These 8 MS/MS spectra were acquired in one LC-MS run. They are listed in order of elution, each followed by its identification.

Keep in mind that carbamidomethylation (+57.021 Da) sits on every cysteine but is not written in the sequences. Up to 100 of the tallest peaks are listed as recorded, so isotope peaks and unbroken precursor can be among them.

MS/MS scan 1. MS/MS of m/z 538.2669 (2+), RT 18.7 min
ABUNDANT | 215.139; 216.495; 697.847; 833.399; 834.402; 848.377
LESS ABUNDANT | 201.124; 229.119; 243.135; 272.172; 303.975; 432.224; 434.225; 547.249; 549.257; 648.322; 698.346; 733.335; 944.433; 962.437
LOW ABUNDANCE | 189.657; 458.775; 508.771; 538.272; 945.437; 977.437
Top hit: LEGQVDGTEK
Certainty: secure
Modifications: none | Share of listed intensity explained: 46% | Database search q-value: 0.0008
Ion assignments: 215.139 (a2) | 243.135 (b2) | 434.225 (y4) | 549.257 (y5) | 648.322 (y6) | 833.399 (y8) | 834.402 (y8 isotope) | 944.433 (y9-H2O) | 945.437 (y9-H2O isotope) | 962.437 (y9)

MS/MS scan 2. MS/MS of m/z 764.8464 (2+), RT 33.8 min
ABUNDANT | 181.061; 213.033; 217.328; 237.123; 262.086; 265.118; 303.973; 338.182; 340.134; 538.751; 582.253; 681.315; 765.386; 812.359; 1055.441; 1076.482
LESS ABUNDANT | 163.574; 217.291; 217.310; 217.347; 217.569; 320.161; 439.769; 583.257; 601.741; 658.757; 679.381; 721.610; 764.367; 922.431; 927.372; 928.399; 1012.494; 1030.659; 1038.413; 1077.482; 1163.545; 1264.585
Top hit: TYTSPEEIDAQM[Oxidation]K
Certainty: probable
Modifications: oxidation on M12 | Share of listed intensity explained: 20% | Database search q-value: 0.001
Ion assignments: 237.123 (a2) | 265.118 (b2) | 538.751 (y9^2) | 1012.494 (y9-CH4SO) | 1076.482 (y9) | 1077.482 (y9 isotope) | 1163.545 (y10) | 1264.585 (y11)

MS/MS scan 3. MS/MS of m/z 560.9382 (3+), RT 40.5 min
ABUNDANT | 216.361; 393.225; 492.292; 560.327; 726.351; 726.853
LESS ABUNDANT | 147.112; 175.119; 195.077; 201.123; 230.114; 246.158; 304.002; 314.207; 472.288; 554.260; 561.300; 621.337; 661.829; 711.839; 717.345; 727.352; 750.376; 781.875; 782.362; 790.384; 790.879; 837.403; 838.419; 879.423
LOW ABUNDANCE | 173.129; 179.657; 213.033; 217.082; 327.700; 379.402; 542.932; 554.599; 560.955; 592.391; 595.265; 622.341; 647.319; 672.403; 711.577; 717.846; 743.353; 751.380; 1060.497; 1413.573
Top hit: TQERPMTSEEVFAR
Certainty: secure
Modifications: none | Share of listed intensity explained: 51% | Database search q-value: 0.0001
Ion assignments: 175.119 (y1) | 217.082 (internal SE) | 230.114 (b2) | 246.158 (y2) | 393.225 (y3) | 492.292 (y4) | 595.265 (b10^2) | 621.337 (y5) | 622.341 (y5 isotope) | 661.829 (y11^2) | 717.345 (y12-H2O^2) | 717.846 (y12-H2O^2 isotope) | 726.351 (y12^2) | 726.853 (y12^2 isotope) | 727.352 (y12^2 2nd isotope) | 743.353 (b6) | 750.376 (y6) | 751.380 (y6 isotope) | 781.875 (y13-NH3^2) | 790.384 (y13^2) | 790.879 (y13^2 isotope) | 837.403 (y7)

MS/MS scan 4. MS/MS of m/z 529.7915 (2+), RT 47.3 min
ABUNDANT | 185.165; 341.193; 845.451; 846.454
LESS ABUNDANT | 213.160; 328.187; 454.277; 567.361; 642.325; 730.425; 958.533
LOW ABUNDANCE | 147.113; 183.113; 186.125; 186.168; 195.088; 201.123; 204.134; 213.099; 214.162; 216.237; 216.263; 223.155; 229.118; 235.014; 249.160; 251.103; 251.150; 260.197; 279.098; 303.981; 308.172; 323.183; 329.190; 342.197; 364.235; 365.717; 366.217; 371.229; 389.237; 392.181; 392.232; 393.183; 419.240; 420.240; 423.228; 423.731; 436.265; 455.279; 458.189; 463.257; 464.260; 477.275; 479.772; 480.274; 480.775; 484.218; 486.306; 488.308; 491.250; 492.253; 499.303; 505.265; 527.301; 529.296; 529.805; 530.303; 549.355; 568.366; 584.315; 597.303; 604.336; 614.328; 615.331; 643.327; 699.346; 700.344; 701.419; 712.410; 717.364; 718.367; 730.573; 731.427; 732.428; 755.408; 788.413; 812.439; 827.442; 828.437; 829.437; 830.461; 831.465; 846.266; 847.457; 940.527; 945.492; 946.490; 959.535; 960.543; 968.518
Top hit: IDENVVEIK
Certainty: probable
Modifications: none | Share of listed intensity explained: 5% | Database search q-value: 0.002
Ion assignments: 147.113 (y1) | 201.123 (a2) | 229.118 (b2) | 260.197 (y2) | 371.229 (y3-H2O) | 389.237 (y3) | 488.308 (y4) | 701.419 (y6) | 830.461 (y7) | 831.465 (y7 isotope) | 945.492 (y8) | 946.490 (y8 isotope)
Likely interfering peptide: VIDYILHGK, 2+, precursor 529.31. Ions: 204.134 (y2) | 213.160 (b2) | 328.187 (b3) | 341.193 (y3) | 454.277 (y4) | 491.250 (b4) | 567.361 (y5) | 604.336 (b5) | 730.425 (y6) | 845.451 (y7) | 958.533 (y8)

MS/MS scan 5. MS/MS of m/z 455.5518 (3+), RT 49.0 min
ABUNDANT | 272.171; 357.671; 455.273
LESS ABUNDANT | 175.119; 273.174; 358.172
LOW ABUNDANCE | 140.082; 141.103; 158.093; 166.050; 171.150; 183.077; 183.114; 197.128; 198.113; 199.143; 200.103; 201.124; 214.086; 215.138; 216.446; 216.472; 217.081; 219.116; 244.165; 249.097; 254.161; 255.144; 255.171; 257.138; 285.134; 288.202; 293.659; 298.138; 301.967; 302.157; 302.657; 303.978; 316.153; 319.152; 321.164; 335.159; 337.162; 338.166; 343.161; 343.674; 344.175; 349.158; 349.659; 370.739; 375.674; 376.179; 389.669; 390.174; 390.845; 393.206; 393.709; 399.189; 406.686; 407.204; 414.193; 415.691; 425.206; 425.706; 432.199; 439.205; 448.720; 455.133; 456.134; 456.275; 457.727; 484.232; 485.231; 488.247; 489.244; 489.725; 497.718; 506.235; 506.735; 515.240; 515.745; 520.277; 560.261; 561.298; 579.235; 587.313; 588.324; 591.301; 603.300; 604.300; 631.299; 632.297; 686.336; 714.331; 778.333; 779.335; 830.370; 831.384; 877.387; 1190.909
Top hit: AQHFFM[Oxidation]VTDPR
Certainty: secure
Modifications: oxidation on M6 | Share of listed intensity explained: 51% | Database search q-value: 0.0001
Ion assignments: 158.093 (y1-NH3) | 175.119 (y1) | 183.077 (b2-NH3) | 183.114 (internal VT-H2O) | 200.103 (b2) | 201.124 (internal VT) | 217.081 (internal TD) | 254.161 (y2-H2O) | 255.144 (y2-NH3) | 257.138 (internal HF-CO) | 272.171 (y2) | 273.174 (y2 isotope) | 285.134 (internal HF) | 316.153 (b5^2) | 319.152 (b3-H2O) | 337.162 (b3) | 338.166 (b3 isotope) | 389.669 (b6^2) | 390.174 (b6^2 isotope) | 439.205 (b7^2) | 484.232 (b4) | 485.231 (b4 isotope) | 488.247 (y4) | 489.725 (b8^2) | 506.235 (y8-NH3^2) | 506.735 (y8-NH3^2 isotope) | 560.261 (internal QHFF) | 579.235 (internal HFFM[Oxidation]) | 587.313 (y5) | 603.300 (a5) | 604.300 (a5 isotope) | 631.299 (b5) | 632.297 (b5 isotope) | 714.331 (b6-CH4SO) | 778.333 (b6) | 779.335 (b6 isotope)

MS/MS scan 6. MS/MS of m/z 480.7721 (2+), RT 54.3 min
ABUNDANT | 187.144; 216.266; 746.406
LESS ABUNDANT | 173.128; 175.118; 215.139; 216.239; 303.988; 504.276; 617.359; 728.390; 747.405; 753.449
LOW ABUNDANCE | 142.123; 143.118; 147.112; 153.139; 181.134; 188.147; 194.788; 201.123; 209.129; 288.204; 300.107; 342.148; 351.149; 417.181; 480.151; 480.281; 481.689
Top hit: TIEIESLR
Certainty: secure
Modifications: none | Share of listed intensity explained: 62% | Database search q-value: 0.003
Ion assignments: 173.128 (internal SL-CO) | 175.118 (y1) | 187.144 (a2) | 188.147 (a2 isotope) | 201.123 (internal SL) | 215.139 (b2) | 288.204 (y2) | 504.276 (y4) | 617.359 (y5) | 728.390 (y6-H2O) | 746.406 (y6) | 747.405 (y6 isotope)

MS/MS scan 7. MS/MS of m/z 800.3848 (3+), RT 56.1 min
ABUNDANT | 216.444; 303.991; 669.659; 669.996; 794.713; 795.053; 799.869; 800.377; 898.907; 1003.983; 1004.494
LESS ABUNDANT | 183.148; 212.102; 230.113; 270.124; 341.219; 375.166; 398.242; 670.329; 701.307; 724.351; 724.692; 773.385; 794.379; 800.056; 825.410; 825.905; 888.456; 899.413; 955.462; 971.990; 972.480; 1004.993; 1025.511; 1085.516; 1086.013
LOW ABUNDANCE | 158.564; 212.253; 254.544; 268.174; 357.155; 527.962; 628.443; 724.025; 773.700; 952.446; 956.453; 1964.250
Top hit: QTYPIM[Oxidation]GENNPLHNNVYGPPK
Certainty: probable
Modifications: oxidation on M6 | Share of listed intensity explained: 55% | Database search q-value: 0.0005
Ion assignments: 212.102 (b2-H2O) | 230.113 (b2) | 341.219 (y3) | 375.166 (b3-H2O) | 398.242 (y4) | 669.659 (y18^3) | 669.996 (y18^3 isotope) | 670.329 (y18^3 2nd isotope) | 794.379 (p-H2O^3) | 794.713 (p-H2O^3 isotope) | 795.053 (p-H2O^3 2nd isotope) | 825.410 (y15^2) | 825.905 (y15^2 isotope) | 888.456 (y8) | 898.907 (y16^2) | 899.413 (y16^2 isotope) | 955.462 (y17^2) | 971.990 (y18-CH4SO^2) | 1003.983 (y18^2) | 1004.494 (y18^2 isotope) | 1004.993 (y18^2 2nd isotope) | 1025.511 (y9) | 1085.516 (y19^2) | 1086.013 (y19^2 isotope)

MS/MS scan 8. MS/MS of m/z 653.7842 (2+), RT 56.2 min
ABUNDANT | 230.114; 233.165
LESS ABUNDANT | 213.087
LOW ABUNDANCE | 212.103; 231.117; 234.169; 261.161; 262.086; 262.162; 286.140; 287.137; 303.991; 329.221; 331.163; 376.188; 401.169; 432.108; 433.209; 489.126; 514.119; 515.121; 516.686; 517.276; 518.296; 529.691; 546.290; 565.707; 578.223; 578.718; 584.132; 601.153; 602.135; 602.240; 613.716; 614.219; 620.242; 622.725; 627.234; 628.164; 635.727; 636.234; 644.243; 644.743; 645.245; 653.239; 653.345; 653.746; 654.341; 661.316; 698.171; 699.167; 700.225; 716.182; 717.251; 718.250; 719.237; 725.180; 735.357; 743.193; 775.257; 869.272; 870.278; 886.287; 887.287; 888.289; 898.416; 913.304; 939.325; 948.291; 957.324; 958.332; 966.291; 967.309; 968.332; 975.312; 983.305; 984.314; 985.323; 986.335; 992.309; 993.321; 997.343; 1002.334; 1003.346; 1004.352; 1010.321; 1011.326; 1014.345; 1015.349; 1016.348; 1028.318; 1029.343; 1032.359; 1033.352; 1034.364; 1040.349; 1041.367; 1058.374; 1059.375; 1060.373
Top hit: M[Oxidation]NFYAM[Oxidation]PSWK
Certainty: probable
Modifications: oxidation on M1 and oxidation on M6 | Share of listed intensity explained: 1% | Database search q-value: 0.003
Ion assignments: 262.086 (b2) | 517.276 (y4) | 735.357 (y6) | 898.416 (y7)

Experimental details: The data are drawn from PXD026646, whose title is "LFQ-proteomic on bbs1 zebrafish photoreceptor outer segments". The sample under study is from Danio rerio. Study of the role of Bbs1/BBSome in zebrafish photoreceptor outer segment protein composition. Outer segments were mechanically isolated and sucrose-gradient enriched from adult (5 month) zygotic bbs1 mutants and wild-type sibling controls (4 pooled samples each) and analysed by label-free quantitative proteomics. Experimental condition: material: photoreceptor outer segments (retina); genotype: bbs1 knockout; time: adult, 5 months; extract: sucrose gradient enriched outer segments. Digestion was done with trypsin. The spectra come from Q Exactive HF, and fragmentation was by HCD.